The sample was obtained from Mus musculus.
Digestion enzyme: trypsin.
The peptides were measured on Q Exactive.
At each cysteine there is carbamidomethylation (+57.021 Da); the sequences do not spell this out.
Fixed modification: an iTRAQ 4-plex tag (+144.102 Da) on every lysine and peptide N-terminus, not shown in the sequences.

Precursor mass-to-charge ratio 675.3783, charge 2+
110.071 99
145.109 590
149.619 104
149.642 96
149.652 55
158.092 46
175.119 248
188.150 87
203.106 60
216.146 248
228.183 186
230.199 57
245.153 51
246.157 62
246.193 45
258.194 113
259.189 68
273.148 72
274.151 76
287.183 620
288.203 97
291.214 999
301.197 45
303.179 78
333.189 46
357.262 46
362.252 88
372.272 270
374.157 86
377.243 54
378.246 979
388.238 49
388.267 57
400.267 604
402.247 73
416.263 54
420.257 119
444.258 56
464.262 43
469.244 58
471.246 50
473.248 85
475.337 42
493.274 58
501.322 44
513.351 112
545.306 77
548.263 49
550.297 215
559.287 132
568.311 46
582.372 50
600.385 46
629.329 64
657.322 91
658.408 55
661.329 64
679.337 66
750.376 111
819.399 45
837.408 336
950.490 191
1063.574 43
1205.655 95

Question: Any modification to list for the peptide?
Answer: No.

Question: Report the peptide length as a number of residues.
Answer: Residues: 11.

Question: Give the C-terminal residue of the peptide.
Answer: Lysine (K)

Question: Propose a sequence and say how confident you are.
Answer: AAIISAEGDSK
Confidence: secure
Other contenders: nothing close

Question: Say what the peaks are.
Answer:
- 291.21: y1
- 378.25: y2
- 493.27: y3
- 550.30: y4
- 679.34: y5
- 750.38: y6
- 837.41: y7
- 950.49: y8
- 1063.57: y9
- 216.15: b1
- 287.18: b2
- 400.27: b3
- 513.35: b4
- 600.39: b5
- 661.33: y5-H2O
- 819.40: y7-H2O
- 582.37: b5-H2O
- 188.15: a1
- 259.19: a2
- 372.27: a3
- 145.11: intact tag

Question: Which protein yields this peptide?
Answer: Prohibitin 1 (Phb1, P67778), residues 209 to 219.